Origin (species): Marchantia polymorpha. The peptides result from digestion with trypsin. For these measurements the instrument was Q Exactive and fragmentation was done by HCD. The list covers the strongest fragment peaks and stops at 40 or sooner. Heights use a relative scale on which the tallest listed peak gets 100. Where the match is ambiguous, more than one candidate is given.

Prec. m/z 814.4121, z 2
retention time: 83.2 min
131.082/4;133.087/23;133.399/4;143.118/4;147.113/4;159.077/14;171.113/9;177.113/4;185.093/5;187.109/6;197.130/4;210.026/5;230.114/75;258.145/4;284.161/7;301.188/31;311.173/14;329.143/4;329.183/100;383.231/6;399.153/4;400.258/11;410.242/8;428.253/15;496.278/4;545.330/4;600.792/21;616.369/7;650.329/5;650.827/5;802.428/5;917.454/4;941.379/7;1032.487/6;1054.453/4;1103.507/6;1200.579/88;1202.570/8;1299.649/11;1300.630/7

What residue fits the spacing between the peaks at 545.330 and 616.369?
The residue mass of alanine (A) is 71.037, which matches the gap of 71.039.

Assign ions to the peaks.
b4 (329.183), y12 (1200.579), b3 (230.114), a4 (301.188), y12 2+ (600.792), b5 (428.253), b2 (159.077), b4-H2O (311.173), y13 (1299.649), a5 (400.258), int(AV) (171.113), b5-H2O (410.242), y6 (616.369), y10 (1032.487), y8 (802.428), y13 2+ 13C (650.827), y13 2+ (650.329), y9 (917.454), int(AV-CO) (143.118), y5 (545.330), int(VP) (197.130), a2 (131.082), y1 (147.113), int(PADD) (399.153)

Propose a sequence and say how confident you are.
SAAVVPADDGEAGEVLK
Match confidence: 99%

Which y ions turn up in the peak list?
y1, y5, y6, y8, y9, y10, y12 and y13.

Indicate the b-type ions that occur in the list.
b2, b3, b4 and b5.